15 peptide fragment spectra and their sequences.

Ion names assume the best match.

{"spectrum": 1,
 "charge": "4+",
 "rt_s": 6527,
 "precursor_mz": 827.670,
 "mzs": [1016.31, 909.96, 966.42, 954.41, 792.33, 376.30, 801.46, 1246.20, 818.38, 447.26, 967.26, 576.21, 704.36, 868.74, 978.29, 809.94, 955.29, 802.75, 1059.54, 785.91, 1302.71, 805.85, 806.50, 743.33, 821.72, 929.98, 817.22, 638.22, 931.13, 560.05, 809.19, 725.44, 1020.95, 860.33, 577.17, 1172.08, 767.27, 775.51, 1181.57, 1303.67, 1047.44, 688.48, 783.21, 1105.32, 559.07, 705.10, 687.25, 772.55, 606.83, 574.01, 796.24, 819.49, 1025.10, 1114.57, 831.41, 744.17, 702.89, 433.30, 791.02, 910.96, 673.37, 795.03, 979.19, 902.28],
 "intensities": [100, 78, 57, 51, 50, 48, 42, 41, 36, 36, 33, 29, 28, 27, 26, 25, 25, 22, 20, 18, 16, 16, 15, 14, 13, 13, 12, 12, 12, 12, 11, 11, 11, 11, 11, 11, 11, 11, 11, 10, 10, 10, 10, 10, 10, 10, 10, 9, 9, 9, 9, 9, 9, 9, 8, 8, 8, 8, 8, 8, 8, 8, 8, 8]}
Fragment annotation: 376.30: y1, 447.26: y2, 574.01: b8^2+, 576.21: y3, 577.17: y3 iso1, 638.22: b9^2+, 687.25: y4-17, 702.89: b10^2+, 704.36: y4, 767.27: b11^2+, 795.03: y12^2+, 860.33: b12^2+, 909.96: b13^2+, 966.42: b14^2+, 1016.31: b15^2+, 1059.54: b16^2+, 1181.57: b18^2+, 1246.20: b19^2+, 1302.71: b20^2+
Sequences that fit:
1. [TMT6plex]-SSQSERELEEEWVIVSDEEIQEAK[TMT6plex] (confidence 99%)
Source protein: Ankyrin-2 (Ank2, Q8C8R3); Protein's organism: Mus musculus; Neutral mass: 3306.651 Da

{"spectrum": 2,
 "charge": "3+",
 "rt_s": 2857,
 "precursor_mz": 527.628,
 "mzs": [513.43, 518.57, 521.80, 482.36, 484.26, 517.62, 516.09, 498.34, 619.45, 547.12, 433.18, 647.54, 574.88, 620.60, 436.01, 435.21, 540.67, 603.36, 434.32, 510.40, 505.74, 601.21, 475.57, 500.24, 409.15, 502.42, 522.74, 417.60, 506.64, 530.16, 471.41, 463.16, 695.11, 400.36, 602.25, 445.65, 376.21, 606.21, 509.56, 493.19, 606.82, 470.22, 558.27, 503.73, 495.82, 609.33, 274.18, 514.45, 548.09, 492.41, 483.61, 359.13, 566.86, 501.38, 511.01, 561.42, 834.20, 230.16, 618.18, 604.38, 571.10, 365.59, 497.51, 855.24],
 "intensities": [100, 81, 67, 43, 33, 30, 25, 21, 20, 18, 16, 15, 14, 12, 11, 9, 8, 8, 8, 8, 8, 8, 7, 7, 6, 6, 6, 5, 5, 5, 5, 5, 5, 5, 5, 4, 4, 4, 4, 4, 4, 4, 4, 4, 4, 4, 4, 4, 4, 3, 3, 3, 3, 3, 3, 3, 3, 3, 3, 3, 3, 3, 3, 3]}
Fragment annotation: 376.21: y1, 433.18: y2, 482.36: b6^2+, 517.62: b7^2+, 521.80: parent-18^3+, 547.12: y3, 548.09: y3 iso1, 574.88: b8^2+, 603.36: b9^2+, 618.18: y4, 619.45: b3 or y9^2+
Sequences that fit:
1. [TMT6plex]-LEFSQEANGK[TMT6plex] (confidence 99%)
Source protein: Ras-related protein Rab-33A (Rab33a, P97950); Protein's organism: Mus musculus; Neutral mass: 1579.862 Da

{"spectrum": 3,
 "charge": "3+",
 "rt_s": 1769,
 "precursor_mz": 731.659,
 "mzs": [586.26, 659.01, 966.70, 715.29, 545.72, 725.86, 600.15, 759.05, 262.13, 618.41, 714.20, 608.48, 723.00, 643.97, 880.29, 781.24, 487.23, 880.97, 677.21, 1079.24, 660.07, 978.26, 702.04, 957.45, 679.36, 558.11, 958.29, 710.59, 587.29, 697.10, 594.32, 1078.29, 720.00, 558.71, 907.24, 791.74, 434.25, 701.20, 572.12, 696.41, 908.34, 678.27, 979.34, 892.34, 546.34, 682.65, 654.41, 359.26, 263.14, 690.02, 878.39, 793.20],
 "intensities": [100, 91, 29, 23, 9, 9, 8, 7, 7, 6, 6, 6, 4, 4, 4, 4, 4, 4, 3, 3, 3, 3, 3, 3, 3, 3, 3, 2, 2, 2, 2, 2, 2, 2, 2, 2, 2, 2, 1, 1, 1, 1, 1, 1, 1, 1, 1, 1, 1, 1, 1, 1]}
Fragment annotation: 262.13: y2, 558.11: y10^2+, 608.48: b9^2+, 643.97: b10^2+, 725.86: parent-18^3+, 880.29: b14^2+, 966.70: b16^2+, 978.26: y9, 979.34: y9 iso1, 1078.29: b8
Sequences that fit:
1. [TMT6plex]-YAVNNTGEHADDQDGDSR (confidence 99%)
Source protein: GATOR1 complex protein NPRL3 (Nprl3, Q8VIJ8); Protein's organism: Mus musculus; Neutral mass: 2191.955 Da

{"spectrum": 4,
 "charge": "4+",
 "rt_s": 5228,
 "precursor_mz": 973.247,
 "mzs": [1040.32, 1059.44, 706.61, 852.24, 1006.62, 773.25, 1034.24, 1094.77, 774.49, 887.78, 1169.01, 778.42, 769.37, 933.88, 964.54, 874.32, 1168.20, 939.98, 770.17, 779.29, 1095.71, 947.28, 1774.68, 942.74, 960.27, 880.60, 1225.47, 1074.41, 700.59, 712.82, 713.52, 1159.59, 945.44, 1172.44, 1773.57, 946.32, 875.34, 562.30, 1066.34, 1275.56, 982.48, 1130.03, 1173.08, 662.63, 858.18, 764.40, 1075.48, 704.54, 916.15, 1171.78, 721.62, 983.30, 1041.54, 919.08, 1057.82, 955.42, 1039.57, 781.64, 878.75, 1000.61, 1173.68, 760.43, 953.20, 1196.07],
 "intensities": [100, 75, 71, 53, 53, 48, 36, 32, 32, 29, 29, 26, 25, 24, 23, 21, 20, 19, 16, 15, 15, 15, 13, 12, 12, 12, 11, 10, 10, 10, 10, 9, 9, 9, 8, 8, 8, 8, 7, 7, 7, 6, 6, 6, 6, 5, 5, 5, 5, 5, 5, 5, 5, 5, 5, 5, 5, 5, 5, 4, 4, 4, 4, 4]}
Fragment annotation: 706.61: b17^3+, 773.25: y7, 778.42: b14^2+, 852.24: b15^2+, 874.32: y8, 875.34: y8 iso1, 880.60: b16^2+, 887.78: y17^2+, 945.44: y9, 982.48: b8, 983.30: b8 iso1, 1006.62: b26^3+, 1040.32: b27^3+, 1059.44: b17^2+, 1074.41: y10, 1075.48: y10 iso1, 1094.77: y19^2+, 1159.59: y20-17^2+ or y20-18^2+, 1168.20: y20^2+, 1172.44: b19^2+, 1275.56: y22^2+
Sequences that fit:
1. [TMT6plex]-AHGALTSDNSGTTLFGK[TMT6plex]PEPMSSAEATPTASEIR (confidence 90%)
Source protein: G protein-regulated inducer of neurite outgrowth 1 (Gprin1, Q3UNH4); Protein's organism: Mus musculus; Neutral mass: 3888.959 Da

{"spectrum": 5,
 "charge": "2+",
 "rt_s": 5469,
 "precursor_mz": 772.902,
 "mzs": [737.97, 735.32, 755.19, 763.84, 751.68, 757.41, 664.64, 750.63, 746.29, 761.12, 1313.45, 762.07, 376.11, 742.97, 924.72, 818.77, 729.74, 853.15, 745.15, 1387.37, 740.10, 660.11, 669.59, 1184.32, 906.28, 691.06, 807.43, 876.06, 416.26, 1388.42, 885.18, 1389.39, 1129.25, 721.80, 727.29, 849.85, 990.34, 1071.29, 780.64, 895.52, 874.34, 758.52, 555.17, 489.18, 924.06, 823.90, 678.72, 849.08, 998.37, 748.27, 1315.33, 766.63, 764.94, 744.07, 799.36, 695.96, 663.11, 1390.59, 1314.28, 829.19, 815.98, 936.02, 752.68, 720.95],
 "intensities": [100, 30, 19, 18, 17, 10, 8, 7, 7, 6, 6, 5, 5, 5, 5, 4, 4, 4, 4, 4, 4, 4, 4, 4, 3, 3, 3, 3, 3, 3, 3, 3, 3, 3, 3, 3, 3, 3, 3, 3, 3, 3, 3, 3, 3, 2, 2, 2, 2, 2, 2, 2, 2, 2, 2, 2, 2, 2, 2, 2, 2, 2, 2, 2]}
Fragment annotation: 660.11: b4, 761.12: b5, 763.84: parent-18^2+, 885.18: y7, 906.28: b6-18, 998.37: y8, 1071.29: b7, 1129.25: y9, 1184.32: b8, 1313.45: b9, 1314.28: b9 iso1
Sequences that fit:
1. [TMT6plex]-GEMLTYFLEGR (confidence 90%)
Source protein: Adenylate cyclase type 1 (Adcy1, O88444); Protein's organism: Mus musculus; Neutral mass: 1543.789 Da

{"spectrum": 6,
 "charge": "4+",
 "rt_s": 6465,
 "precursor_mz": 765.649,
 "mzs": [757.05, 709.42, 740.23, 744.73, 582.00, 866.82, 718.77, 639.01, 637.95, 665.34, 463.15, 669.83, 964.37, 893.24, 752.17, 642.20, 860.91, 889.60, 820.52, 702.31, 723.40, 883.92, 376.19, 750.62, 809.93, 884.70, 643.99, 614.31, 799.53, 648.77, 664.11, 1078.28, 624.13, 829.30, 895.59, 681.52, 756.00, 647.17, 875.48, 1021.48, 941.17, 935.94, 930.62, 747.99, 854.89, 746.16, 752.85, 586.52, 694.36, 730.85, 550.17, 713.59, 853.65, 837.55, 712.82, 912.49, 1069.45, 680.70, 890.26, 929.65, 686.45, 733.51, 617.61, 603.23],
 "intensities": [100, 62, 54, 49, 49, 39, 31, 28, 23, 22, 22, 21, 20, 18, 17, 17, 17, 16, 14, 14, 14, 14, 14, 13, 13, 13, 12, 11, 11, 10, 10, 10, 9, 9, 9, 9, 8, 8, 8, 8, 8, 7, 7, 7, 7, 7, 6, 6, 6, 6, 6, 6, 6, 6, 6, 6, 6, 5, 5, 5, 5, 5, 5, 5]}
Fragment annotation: 376.19: y1, 463.15: y2, 550.17: y3, 582.00: b8^2+, 664.11: y4, 702.31: b4, 809.93: b12^2+, 829.30: y12^2+, 883.92: b13^2+ or y13-18^2+, 893.24: y13^2+
Sequences that fit:
1. [TMT6plex]-TELETC[Carbamidomethyl]QAIQNTFQFLLENSSK[TMT6plex] (confidence 90%)
Source protein: F-BAR and double SH3 domains protein 2 (Fchsd2, Q3USJ8); Protein's organism: Mus musculus; Neutral mass: 3058.567 Da

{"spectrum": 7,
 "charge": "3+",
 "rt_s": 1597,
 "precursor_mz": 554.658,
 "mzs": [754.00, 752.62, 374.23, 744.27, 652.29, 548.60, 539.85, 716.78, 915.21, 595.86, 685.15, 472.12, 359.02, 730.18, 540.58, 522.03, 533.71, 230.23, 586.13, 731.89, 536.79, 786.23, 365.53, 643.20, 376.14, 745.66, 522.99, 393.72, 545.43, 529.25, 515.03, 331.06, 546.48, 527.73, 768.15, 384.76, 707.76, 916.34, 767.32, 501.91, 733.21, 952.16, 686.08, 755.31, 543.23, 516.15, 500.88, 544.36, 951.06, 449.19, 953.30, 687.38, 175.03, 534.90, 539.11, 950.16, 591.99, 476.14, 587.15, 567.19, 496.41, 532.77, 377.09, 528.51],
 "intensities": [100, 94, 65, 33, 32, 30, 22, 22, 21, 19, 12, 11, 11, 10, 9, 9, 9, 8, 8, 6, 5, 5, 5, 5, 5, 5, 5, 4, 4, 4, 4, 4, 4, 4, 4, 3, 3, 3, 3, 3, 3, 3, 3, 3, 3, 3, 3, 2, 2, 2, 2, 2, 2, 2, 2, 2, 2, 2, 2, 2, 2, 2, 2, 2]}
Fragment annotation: 175.03: y1, 331.06: a1, 359.02: b1, 374.23: y4^2+, 472.12: b2, 529.25: b3, 548.60: parent-18^3+, 567.19: y8^2+, 586.13: b4, 587.15: b4 iso1, 595.86: y9^2+, 652.29: y10^2+, 685.15: b5, 686.08: b5 iso1, 730.18: y4-17, 744.27: b10^2+, 786.23: b6, 915.21: b7, 916.34: b7 iso1
Sequences that fit:
1. [TMT6plex]-EIGGVTESQK[TMT6plex]R (confidence 99%)
Source protein: Protein piccolo (Pclo, Q9QYX7); Protein's organism: Mus musculus; Neutral mass: 1660.952 Da

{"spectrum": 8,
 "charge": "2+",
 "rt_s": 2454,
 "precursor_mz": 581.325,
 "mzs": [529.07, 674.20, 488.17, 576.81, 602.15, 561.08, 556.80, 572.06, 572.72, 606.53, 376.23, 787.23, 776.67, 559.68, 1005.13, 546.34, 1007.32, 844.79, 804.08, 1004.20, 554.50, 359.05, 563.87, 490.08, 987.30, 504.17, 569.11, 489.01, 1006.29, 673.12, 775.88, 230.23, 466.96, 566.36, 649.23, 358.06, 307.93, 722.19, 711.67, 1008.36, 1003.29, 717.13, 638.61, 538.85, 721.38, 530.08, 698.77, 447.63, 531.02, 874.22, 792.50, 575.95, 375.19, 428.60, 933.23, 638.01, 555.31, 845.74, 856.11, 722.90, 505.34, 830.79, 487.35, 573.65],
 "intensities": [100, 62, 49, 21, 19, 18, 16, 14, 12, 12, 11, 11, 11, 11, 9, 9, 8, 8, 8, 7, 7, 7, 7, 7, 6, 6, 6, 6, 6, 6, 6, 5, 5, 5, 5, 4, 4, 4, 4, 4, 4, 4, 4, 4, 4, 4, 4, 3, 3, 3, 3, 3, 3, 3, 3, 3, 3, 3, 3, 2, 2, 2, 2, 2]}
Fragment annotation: 375.19: y3, 488.17: y4, 489.01: y4 iso1, 572.06: parent-18^2+, 674.20: b5, 787.23: b6, 874.22: b7, 987.30: b8
Sequences that fit:
1. [TMT6plex]-GANSDISLR (confidence 95%)
Source protein: Integrator complex subunit 2 (Ints2, Q80UK8); Protein's organism: Mus musculus; Neutral mass: 1160.635 Da

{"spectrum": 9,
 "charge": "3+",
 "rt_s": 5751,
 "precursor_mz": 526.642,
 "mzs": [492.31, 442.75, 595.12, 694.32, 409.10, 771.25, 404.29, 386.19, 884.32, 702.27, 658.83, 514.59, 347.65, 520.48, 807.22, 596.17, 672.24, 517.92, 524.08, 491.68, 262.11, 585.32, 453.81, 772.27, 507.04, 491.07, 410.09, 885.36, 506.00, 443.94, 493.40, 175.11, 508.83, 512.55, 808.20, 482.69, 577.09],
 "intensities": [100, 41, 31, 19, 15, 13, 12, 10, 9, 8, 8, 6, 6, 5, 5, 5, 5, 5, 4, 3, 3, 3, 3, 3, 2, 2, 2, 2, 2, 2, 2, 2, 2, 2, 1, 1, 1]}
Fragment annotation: 262.11: y2, 347.65: y6^2+, 386.19: b5^2+, 404.29: y7^2+, 409.10: y3, 410.09: y3 iso1, 442.75: b6^2+, 453.81: y8^2+, 492.31: b7^2+, 507.04: y4-17, 524.08: y4, 585.32: b9^2+, 595.12: y5, 596.17: y5 iso1, 658.83: b10^2+, 672.24: b4, 694.32: y6, 702.27: b11^2+, 771.25: b5, 772.27: b5 iso1, 807.22: y7, 808.20: y7 iso1, 884.32: b6, 885.36: b6 iso1
Sequences that fit:
1. [TMT6plex]-VETLVLVADFSR (confidence 99%)
Source protein: Inactive hydroxysteroid dehydrogenase-like protein 1 (Hsdl1, Q8BTX9); Protein's organism: Mus musculus; Neutral mass: 1576.904 Da

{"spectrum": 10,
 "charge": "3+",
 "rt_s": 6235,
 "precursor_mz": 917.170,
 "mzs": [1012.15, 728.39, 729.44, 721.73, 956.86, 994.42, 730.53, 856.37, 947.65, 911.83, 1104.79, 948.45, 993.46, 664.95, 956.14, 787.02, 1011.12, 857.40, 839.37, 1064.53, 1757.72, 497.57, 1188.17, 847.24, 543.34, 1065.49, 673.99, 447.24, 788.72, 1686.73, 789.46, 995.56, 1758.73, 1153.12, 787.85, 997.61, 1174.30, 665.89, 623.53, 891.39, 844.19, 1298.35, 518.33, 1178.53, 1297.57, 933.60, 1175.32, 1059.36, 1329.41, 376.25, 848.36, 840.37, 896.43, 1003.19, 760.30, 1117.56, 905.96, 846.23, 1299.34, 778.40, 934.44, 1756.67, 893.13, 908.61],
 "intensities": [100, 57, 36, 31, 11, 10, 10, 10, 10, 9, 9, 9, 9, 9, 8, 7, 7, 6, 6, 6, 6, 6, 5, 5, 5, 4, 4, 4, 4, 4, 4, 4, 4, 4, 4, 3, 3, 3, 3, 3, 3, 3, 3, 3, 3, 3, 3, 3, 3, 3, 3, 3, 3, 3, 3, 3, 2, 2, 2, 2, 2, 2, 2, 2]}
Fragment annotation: 376.25: y1, 447.24: y2, 518.33: y3, 543.34: b3, 664.95: b11-18^2+, 721.73: b12-18^2+, 728.39: y5, 760.30: b5, 787.02: b13^2+, 839.37: y6-17, 840.37: y6-17 iso1, 847.24: b6, 848.36: b6 iso1, 856.37: y6, 857.40: y6 iso1, 947.65: b16^2+, 993.46: y7, 1059.36: b8, 1064.53: y8, 1065.49: y8 iso1, 1174.30: b9, 1175.32: b9 iso1, 1178.53: b21-18^2+, 1756.67: b15
Sequences that fit:
1. [TMT6plex]-ALEGC[Carbamidomethyl]SPDDATILLAHQPLAAK[TMT6plex] (confidence 99%)
Source protein: Transmembrane protein with metallophosphoesterase domain (Tmppe, D3Z286); Protein's organism: Mus musculus; Neutral mass: 2748.488 Da

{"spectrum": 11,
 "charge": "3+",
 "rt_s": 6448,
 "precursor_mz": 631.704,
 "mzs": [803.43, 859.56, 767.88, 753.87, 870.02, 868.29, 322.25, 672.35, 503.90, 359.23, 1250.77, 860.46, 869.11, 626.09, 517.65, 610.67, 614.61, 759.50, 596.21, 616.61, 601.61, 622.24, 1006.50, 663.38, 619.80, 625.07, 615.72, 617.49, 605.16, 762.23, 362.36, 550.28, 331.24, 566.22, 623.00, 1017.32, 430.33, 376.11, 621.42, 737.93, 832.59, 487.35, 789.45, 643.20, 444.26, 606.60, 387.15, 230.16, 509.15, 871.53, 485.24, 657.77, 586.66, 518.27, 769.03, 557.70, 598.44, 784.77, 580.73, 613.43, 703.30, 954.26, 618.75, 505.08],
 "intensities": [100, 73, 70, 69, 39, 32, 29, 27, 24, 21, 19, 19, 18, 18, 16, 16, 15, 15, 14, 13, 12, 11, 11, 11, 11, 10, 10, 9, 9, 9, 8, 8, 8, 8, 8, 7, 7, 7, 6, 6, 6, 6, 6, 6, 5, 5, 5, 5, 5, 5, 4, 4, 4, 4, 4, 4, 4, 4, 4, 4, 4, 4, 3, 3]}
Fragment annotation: 322.25: b3^2+, 331.24: a1, 359.23: b1, 387.15: y3, 430.33: y7^2+, 444.26: b5^2+, 487.35: b2, 503.90: y8^2+, 517.65: b6^2+, 550.28: y4, 566.22: b7^2+, 663.38: y5, 672.35: b9^2+, 753.87: b10^2+, 767.88: y12^2+, 803.43: b11^2+, 859.56: y7, 860.46: y7 iso1, 1006.50: y8, 1250.77: y10
Sequences that fit:
1. [TMT6plex]-EQRPFFPVLYVIR (confidence 99%)
Source protein: Protein transport protein Sec24A (Sec24a, Q3U2P1); Protein's organism: Mus musculus; Neutral mass: 1892.090 Da

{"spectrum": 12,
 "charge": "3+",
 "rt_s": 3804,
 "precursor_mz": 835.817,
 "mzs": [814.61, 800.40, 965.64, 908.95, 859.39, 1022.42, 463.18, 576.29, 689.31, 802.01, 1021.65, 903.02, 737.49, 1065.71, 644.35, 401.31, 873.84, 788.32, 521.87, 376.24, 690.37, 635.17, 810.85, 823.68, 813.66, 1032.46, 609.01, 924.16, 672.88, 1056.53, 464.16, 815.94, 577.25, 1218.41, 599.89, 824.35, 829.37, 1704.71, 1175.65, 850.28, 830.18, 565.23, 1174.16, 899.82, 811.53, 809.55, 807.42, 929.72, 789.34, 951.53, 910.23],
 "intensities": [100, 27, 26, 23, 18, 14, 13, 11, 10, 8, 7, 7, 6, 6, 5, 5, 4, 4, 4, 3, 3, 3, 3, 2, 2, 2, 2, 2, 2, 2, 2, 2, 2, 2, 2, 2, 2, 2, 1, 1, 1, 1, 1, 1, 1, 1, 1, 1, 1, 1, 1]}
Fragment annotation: 376.24: y1, 401.31: b3^2+, 463.18: y2, 464.16: y2 iso1, 521.87: b5^2+, 576.29: y3, 577.25: y3 iso1, 609.01: b7^2+, 644.35: b8^2+, 672.88: b9^2+, 689.31: y4, 690.37: y4 iso1, 737.49: b10^2+, 788.32: y5, 789.34: y5 iso1, 802.01: b11^2+, 859.39: b12^2+, 908.95: b13^2+, 965.64: b14^2+, 1022.42: b15^2+, 1032.46: y7, 1056.53: b16-18^2+, 1065.71: b16^2+
Sequences that fit:
1. [TMT6plex]-K[TMT6plex]VDIQSSAGEEDVLLSK[TMT6plex] (confidence 99%)
Source protein: Ubiquitin carboxyl-terminal hydrolase 32 (Usp32, F8VPZ3); Protein's organism: Mus musculus; Neutral mass: 2504.429 Da

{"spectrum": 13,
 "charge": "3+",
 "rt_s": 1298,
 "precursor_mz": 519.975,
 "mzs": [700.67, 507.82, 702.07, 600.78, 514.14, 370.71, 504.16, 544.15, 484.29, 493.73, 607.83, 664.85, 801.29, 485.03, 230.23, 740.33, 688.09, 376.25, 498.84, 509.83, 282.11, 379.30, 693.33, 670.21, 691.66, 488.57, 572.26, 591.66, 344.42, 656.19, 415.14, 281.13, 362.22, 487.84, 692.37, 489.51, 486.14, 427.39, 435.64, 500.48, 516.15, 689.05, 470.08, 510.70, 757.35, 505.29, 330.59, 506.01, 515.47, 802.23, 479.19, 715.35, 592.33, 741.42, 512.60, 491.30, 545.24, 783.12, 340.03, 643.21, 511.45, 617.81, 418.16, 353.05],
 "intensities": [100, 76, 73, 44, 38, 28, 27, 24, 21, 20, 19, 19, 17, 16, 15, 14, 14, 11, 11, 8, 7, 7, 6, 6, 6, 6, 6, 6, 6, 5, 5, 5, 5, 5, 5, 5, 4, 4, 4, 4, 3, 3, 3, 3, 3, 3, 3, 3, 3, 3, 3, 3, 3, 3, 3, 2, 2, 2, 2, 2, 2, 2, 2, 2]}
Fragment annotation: 376.25: y1, 415.14: b2, 498.84: y7-18^2+, 507.82: y7^2+, 516.15: a3, 544.15: b3, 545.24: b3 iso1, 607.83: y9^2+, 688.09: b5, 689.05: b5 iso1, 740.33: y4-17, 741.42: y4-17 iso1, 757.35: y4, 801.29: b6, 802.23: b6 iso1
Sequences that fit:
1. [TMT6plex]-NAEGSLPQRK[TMT6plex] (confidence 99%)
Source protein: Guanylate cyclase soluble subunit alpha-1 (Gucy1a1, Q9ERL9); Protein's organism: Mus musculus; Neutral mass: 1556.903 Da

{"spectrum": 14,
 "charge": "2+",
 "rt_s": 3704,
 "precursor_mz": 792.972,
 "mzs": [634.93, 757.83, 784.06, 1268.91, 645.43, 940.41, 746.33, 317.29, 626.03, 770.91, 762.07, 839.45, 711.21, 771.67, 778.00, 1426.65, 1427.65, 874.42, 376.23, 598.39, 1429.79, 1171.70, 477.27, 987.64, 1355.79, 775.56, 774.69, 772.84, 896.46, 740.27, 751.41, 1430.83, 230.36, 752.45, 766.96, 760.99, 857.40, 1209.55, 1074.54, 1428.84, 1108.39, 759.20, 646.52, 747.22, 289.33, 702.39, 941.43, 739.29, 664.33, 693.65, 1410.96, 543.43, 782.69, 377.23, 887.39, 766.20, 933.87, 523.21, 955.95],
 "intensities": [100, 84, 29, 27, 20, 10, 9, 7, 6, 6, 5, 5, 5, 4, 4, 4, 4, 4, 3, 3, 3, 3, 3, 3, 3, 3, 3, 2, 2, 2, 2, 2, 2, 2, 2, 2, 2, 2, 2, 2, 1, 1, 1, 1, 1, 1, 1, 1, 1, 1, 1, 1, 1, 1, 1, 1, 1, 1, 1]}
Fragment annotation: 317.29: b1, 376.23: y1, 377.23: y1 iso1, 477.27: y2, 598.39: b4, 626.03: y10-18^2+, 634.93: y10^2+, 645.43: y4, 646.52: y4 iso1, 711.21: b5, 746.33: y5, 747.22: y5 iso1, 784.06: parent-18^2+, 839.45: b6, 874.42: y6, 940.41: b7, 941.43: b7 iso1, 987.64: y7, 1171.70: y9, 1268.91: y10
Sequences that fit:
1. [TMT6plex]-SPPSLQTPATK[TMT6plex] (confidence 99%)
Source protein: Metastasis-associated protein MTA3 (Mta3, Q924K8); Protein's organism: Mus musculus; Neutral mass: 1583.929 Da

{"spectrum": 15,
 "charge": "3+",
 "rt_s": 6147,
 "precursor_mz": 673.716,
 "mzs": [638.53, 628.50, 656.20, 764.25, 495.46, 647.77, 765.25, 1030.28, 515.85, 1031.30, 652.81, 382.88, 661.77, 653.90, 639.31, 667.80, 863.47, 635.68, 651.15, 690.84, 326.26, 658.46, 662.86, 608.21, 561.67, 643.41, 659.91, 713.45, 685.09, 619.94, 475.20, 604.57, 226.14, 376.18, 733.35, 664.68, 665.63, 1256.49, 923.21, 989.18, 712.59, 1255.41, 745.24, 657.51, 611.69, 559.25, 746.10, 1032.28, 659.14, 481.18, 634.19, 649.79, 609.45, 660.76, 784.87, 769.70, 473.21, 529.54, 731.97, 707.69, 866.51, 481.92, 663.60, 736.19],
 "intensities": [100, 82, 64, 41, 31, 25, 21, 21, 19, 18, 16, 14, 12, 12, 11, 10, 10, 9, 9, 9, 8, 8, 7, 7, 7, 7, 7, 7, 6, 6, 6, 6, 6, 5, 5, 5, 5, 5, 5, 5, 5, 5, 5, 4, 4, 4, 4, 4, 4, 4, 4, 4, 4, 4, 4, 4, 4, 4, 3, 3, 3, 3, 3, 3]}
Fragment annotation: 326.26: b4^2+, 382.88: b5^2+, 481.18: b2, 495.46: b7^2+, 515.85: y8^2+, 608.21: b9^2+, 628.50: y10^2+, 634.19: b4-17, 651.15: b4, 667.80: parent-18^3+, 764.25: b5, 765.25: b5 iso1, 769.70: y13^2+, 866.51: b13^2+, 1030.28: y8, 1255.41: y10
Sequences that fit:
1. [TMT6plex]-NHGLLPQPEFQQLLR (confidence 99%)
Source protein: Alpha-1,6-mannosylglycoprotein 6-beta-N-acetylglucosaminyltransferase B (Mgat5b, Q765H6); Protein's organism: Mus musculus; Neutral mass: 2018.126 Da

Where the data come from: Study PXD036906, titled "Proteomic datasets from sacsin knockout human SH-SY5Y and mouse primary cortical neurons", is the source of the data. Species of origin: Mus musculus. Cleavage enzyme: trypsin. Fragmentation was done with CID. MS2 resolution: low (0.5 m/z tolerance).